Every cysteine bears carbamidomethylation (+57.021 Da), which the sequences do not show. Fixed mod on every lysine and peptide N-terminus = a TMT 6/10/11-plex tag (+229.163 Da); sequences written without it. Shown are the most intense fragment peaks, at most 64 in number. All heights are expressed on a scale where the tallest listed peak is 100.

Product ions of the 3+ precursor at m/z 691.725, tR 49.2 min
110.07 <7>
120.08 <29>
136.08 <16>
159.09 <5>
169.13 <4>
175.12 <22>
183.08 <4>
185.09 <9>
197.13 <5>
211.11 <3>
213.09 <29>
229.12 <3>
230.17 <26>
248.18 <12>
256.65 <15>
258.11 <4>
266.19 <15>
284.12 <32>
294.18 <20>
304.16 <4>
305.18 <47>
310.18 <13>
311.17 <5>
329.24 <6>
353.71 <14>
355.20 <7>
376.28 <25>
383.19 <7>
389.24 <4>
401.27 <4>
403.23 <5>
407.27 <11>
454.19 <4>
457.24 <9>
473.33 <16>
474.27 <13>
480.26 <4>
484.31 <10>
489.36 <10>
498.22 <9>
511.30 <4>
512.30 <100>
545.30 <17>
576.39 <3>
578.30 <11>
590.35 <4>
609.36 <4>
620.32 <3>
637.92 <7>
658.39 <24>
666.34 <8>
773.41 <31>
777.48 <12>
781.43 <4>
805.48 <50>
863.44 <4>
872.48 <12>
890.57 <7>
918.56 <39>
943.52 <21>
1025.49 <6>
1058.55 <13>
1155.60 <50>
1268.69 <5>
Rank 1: GPQPPVLPDAVDLAAVER, probability 99%
Modified residues: only the fixed ones
Elemental formula: C90[13C]4H154N23[15N]O28
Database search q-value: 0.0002
Protein: M48 family metallopeptidase (DQK91_21115, A0A6P1ZCB9)
Precursor neutral mass: 2072.153 Da
Order not shown by the fragments: G1-Q3, P5-V6
Peak identities:
y1	175.12
y2	304.16
y3	403.23
y4	474.27
y5	545.30
y6	658.39
y7	773.41
y8	872.48
y9	943.52
y10	1058.55
y11	1155.60
y11++	578.30
y12	1268.69
y15++	781.43
b3	512.30
b4	609.36
b6	805.48
b7	918.56
y4-NH3	457.24
a3	484.31
a6	777.48
a7	890.57
int(PV-CO)	169.13
int(PD-CO)	185.09
int(PV)	197.13
int(PD)	213.09
int(DL)	229.12
int(PDA)	284.12
int(PPV)	294.18
int(PDAV)	383.19
int(PPVL)	407.27
int(PDAVD)	498.22
whole tag	230.17

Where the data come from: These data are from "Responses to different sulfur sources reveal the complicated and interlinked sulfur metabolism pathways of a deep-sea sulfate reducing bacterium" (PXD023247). Taxonomy: Oceanidesulfovibrio marinus. Enzymatic digestion was performed using trypsin. The instrument was Q Exactive Plus, and the fragmentation method was HCD.